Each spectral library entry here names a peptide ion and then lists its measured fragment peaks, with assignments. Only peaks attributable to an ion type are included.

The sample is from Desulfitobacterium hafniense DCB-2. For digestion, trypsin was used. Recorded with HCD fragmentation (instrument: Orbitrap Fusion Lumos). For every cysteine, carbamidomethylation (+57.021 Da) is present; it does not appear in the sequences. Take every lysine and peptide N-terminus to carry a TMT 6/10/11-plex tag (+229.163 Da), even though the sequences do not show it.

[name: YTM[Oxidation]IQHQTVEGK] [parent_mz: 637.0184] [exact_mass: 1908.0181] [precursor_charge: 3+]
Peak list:
101.0716	12 "immonium Q"
110.0720	100 "immonium H"
136.0771	5 "immonium Y"
230.1718	51 "intact tag"
266.1266	17 "int(QH)"
365.2420	7 "a1"
376.2789	18 "y1"
393.2371	10 "b1"
433.3011	44 "y2"
494.2855	24 "b2"
510.2673	5 "b6++"
544.3322	6 "y3-H2O"
562.3450	59 "y3"
574.2979	6 "b7++"
577.3229	39 "b3-CH4SO"
641.3217	39 "b3"
661.4136	47 "y4"
690.4081	29 "b4-CH4SO"
726.4116	8 "a4"
744.4523	6 "y5-H2O"
754.4067	29 "b4"
762.4620	76 "y5"
818.4670	56 "b5-CH4SO"
854.4744	7 "a5"
873.4949	16 "y6-NH3"
882.4669	31 "b5"
890.5218	20 "y6"
1027.5815	10 "y7"
Certainty: 99%

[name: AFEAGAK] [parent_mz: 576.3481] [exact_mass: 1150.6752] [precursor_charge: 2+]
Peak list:
120.0820	13 "immonium F"
230.1726	100 "intact tag"
273.2155	8 "a1"
301.2107	13 "b1"
359.2531	2 "y1-NH3"
376.2800	35 "y1"
420.2857	17 "a2"
447.3181	15 "y2"
448.2809	23 "b2"
504.3399	41 "y3"
549.3297	21 "a3"
567.3458	3 "parent-H2O++"
620.3675	3 "a4"
648.3625	24 "b4"
686.4109	9 "y5-H2O"
704.4214	9 "y5"
705.3843	26 "b5"
748.4271	6 "a6"
776.4221	15 "b6"
851.4912	17 "y6"
Certainty: 95%

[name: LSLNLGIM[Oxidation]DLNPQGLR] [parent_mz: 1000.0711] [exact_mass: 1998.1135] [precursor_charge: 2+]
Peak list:
175.1201	32 "y1"
226.1200	23 "int(PQ)"
230.1715	100 "intact tag"
283.1414	15 "int(PQG)"
315.2614	32 "a1"
343.2563	34 "b1"
430.2892	64 "b2"
515.3796	18 "a3"
543.3726	15 "b3"
553.3136	35 "y5-NH3"
570.3392	29 "y5"
657.4167	66 "b4"
742.5081	17 "a5"
770.5014	31 "b5"
797.4669	88 "y7"
827.5240	53 "b6"
912.4926	19 "y8"
912.6097	24 "a7"
940.6089	20 "b7"
968.0706	73 "parent-CH4SO++"
1138.6755	40 "b9-CH4SO"
1165.6354	39 "y11-CH4SO"
1278.7269	20 "y12-CH4SO"
1392.7638	36 "y13-CH4SO"
Certainty: 99%

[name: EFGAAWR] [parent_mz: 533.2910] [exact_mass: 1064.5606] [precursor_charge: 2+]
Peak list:
112.0878	4 "immonium R-NH3"
120.0817	5 "immonium F"
157.1096	2 "y1-H2O"
158.0936	18 "y1-NH3"
159.0929	80 "immonium W"
175.1203	69 "y1"
205.0986	6 "int(FG)"
230.1306	6 "int(AW-CO)"
230.1720	39 "intact tag"
258.1258	10 "int(AW)"
276.1364	12 "int(FGA)"
331.2206	19 "a1"
344.1745	27 "y2-NH3"
347.1741	5 "int(FGAA)"
359.2159	32 "b1"
361.2011	8 "y2"
415.2121	8 "y3-NH3"
432.2386	5 "y3"
478.2904	6 "a2"
503.2765	4 "y4"
506.2856	14 "b2"
524.2869	3 "parent-H2O++"
535.3123	2 "a3"
543.2715	3 "y5-NH3"
560.2983	14 "y5"
563.3075	47 "b3"
606.3498	33 "a4"
634.3448	100 "b4"
677.3874	22 "a5"
690.3411	5 "y6-NH3"
705.3824	82 "b5"
707.3674	47 "y6"
Certainty: 99%

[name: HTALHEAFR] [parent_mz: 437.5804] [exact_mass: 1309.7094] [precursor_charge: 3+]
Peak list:
110.0724	100 "immonium H"
120.0821	24 "immonium F"
155.0833	6 "int(TA-H2O)"
158.0943	15 "y1-NH3"
173.0941	4 "int(TA)"
175.1210	39 "y1"
184.1205	18 "b1++"
223.1580	4 "int(LH-CO)"
225.6396	35 "b2-H2O++"
230.1730	27 "intact tag"
234.6451	21 "b2++"
239.1168	11 "int(HE-CO)"
249.1012	11 "int(HE-H2O)"
251.1533	7 "int(LH)"
261.1588	4 "b3-H2O++"
267.1121	16 "int(HE)"
305.1646	15 "y2-NH3"
320.1393	11 "int(HEA-H2O)"
322.1915	9 "y2"
330.1708	26 "y5++"
338.1502	3 "int(HEA)"
339.2388	10 "a1"
367.2342	45 "b1"
376.2028	4 "y3-NH3"
380.1978	3 "int(LHE)"
393.2295	39 "y3"
440.2881	4 "a2"
450.2725	12 "b2-H2O"
468.2832	29 "b2"
504.2630	8 "y4-H2O"
511.3261	8 "a3"
521.3107	13 "b3-H2O"
522.2736	50 "y4"
539.3212	41 "b3"
624.4115	8 "a4"
652.4066	18 "b4"
659.3342	21 "y5"
772.4193	5 "y6"
843.4575	3 "y7"
944.5059	4 "y8"
Certainty: 99%